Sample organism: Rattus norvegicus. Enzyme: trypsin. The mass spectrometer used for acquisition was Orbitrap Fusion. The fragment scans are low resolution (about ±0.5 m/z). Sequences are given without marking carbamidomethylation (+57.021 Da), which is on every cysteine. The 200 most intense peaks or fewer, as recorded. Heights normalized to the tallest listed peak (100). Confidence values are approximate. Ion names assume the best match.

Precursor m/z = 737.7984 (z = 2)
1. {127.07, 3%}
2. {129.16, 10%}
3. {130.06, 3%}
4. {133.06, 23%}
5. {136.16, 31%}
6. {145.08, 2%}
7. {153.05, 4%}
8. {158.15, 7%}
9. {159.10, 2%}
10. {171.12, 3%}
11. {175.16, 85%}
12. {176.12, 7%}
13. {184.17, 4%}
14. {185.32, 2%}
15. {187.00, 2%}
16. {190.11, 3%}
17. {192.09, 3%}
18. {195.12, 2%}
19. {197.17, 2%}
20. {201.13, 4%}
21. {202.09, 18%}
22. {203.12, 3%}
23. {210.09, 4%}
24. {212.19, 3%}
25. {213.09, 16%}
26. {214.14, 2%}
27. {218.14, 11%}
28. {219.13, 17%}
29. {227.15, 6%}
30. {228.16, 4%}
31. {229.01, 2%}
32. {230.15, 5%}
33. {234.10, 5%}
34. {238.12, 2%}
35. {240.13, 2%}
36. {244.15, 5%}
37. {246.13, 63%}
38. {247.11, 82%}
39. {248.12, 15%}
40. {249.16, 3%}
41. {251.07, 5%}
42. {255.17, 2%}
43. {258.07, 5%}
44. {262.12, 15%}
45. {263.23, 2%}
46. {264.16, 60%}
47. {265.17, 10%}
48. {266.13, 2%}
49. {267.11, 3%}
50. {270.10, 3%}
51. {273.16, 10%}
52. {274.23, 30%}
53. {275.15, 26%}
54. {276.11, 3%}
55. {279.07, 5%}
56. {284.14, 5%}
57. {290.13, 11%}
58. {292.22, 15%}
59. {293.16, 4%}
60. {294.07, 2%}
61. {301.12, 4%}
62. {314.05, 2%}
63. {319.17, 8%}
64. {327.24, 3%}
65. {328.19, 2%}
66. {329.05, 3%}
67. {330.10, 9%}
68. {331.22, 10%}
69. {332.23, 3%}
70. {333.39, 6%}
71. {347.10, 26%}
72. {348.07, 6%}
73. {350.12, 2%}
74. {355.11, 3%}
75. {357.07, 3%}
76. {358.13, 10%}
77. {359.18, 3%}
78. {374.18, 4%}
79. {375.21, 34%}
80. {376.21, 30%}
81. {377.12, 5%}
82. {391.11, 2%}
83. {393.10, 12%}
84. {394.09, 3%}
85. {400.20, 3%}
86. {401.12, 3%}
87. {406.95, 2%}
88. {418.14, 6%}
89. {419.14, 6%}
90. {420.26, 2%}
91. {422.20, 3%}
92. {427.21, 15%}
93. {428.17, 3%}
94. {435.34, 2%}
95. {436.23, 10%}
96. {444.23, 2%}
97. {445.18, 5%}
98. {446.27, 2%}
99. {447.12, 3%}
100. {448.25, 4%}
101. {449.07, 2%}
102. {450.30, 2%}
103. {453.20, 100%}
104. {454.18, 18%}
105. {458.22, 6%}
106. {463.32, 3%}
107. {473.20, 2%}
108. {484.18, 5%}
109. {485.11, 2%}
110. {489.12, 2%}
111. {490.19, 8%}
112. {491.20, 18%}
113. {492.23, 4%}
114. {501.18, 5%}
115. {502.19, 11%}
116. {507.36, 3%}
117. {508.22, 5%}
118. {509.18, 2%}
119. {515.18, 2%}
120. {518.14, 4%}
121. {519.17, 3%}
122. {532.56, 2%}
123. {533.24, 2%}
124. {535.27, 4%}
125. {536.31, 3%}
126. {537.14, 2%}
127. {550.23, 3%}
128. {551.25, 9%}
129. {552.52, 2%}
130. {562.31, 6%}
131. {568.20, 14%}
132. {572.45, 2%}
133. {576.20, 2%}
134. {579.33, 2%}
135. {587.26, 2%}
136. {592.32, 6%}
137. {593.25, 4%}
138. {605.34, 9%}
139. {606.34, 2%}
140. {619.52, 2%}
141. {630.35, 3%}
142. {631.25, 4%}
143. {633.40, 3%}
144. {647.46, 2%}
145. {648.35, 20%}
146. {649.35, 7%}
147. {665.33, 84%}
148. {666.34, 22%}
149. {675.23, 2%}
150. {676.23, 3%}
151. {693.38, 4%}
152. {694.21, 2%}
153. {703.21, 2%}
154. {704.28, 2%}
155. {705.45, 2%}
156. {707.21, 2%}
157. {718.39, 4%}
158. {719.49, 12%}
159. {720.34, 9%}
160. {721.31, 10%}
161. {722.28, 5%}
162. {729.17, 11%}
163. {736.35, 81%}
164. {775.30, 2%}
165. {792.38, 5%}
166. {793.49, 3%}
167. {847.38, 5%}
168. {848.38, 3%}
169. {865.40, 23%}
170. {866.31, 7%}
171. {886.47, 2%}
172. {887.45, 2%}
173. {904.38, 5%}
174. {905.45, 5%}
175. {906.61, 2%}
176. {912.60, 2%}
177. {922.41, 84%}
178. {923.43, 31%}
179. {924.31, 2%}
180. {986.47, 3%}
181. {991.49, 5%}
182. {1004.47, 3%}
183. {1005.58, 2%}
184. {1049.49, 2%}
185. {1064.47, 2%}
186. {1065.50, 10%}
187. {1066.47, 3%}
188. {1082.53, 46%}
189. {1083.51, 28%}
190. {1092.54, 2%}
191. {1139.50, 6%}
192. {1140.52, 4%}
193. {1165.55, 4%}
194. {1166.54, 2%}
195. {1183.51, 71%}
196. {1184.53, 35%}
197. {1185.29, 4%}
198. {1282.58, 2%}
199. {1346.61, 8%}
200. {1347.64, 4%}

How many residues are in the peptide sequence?
A total of 12 residues.

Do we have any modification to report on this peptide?
None to report.

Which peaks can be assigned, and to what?
y1 175.16 | y2 290.13 | y3 453.20 | y4 568.20 | y5 665.33 | y7 865.40 | y8 922.41 | y9 1082.53 | y10 1183.51 | y11 1346.61 | b2 292.22 | b3 393.10 | y1-NH3 158.15 | y2-NH3 273.16 | y3-NH3 436.23 | y4-H2O 550.23 | y4-NH3 551.25 | y5-NH3 648.35 | y6-H2O 718.39 | y7-H2O 847.38 | y8-H2O 904.38 | y9-H2O 1064.47 | y9-NH3 1065.50 | b2-H2O 274.23 | b3-H2O 375.21 | b4-H2O 535.27 | b6-H2O 721.31 | b7-H2O 792.38 | b9-H2O 1004.47 | b11-H2O 1282.58 | a2 264.16 | Imm-Y 136.16 | b3 13C 394.09 | y3 13C 454.18 | y5-NH3 13C 649.35 | y5 13C 666.34 | b7-H2O 13C 793.49 | y7 13C 866.31 | y8 13C 923.43 | b9-H2O 13C 1005.58 | y9-NH3 13C 1066.47 | y9 13C 1083.51 | y10 13C 1184.53 | y11 13C 1347.64

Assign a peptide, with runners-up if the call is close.
QYTCGEAPDYDR (very strong, 99%)

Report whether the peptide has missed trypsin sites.
It has none.

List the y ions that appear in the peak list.
y1, y2, y3, y4, y5, y7, y8, y9, y10 and y11.